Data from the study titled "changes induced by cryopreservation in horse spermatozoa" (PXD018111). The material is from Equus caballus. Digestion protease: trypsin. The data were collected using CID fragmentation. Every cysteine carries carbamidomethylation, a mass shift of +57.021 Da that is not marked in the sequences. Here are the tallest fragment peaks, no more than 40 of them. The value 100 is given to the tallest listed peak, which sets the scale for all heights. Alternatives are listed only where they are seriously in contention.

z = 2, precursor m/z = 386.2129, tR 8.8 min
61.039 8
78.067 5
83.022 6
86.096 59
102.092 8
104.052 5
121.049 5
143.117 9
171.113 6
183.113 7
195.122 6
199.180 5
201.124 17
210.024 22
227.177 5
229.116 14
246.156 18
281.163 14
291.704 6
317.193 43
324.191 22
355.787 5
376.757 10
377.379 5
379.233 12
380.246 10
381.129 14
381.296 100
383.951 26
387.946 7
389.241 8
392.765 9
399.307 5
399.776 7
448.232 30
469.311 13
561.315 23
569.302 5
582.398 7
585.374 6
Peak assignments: y2 +AR 246.156, y4 +AM 448.232, y5 +L 561.315, y5²⁺ 281.163, b3 +(pyro)-QVL 324.191, a2 183.113, Imm-L/I 86.096, Imm-M 104.052
Shortlist:
1. (pyro)-QVLAMAR (85%)
2. other (15%)
Modified residues: cyclisation to pyroglutamate on the N-terminus
Formula: C33H58N10O9S
Theoretical neutral mass: 770.4109 Da
Precursor error: +0.5 ppm
Explained intensity: 30%
Bonds covered: 3 of 6
Protein: ATP binding cassette subfamily A member 10 (ABCA10, A0A9L0S1S8)
Protein positions: 844-850
Observed mass: 770.411 Da
Order taken from the database: Q1-V2, A4-M5, A6-R7